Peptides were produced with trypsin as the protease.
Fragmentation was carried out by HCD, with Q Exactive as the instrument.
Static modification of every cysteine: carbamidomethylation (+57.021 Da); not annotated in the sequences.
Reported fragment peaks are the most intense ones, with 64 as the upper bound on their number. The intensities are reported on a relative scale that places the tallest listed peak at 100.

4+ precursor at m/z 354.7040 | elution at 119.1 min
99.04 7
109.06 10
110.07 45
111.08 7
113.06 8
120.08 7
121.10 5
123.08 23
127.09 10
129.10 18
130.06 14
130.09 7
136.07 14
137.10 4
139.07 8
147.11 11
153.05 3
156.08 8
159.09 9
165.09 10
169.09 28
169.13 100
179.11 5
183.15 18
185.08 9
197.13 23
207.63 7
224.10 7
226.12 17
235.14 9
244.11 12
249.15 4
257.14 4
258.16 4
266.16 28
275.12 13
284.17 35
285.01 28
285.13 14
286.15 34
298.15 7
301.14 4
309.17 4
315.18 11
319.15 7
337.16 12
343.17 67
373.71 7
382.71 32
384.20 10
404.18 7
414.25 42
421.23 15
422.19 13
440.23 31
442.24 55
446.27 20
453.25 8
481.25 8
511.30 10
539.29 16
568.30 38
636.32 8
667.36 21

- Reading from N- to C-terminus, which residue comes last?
  Lysine [K].

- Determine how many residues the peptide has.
  It contains 12 residues.

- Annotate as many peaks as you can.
  147.11: y1 +K
284.17: y2 +H
421.23: y3 +H
568.30: y4 +F
667.36: y5 +V
382.71: y6++ +P
286.15: b2 +VW
343.17: b3 +G
442.24: b4 +V
539.29: b5 +P
129.10: y1-H2O
130.09: y1-NH3
266.16: y2-H2O
258.16: a2
315.18: a3
414.25: a4
511.30: a5
384.20: internal VFH
422.19: internal FHH
440.23: internal WGVP
481.25: internal PVFH
110.07: imm H
120.08: imm F
159.09: imm W

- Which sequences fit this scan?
  VWGVPIPVFHHK
Match confidence: almost certain

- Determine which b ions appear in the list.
  b2, b3, b4 and b5.

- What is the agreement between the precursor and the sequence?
  We calculate m/z 354.7041, so the error is -0.3 ppm.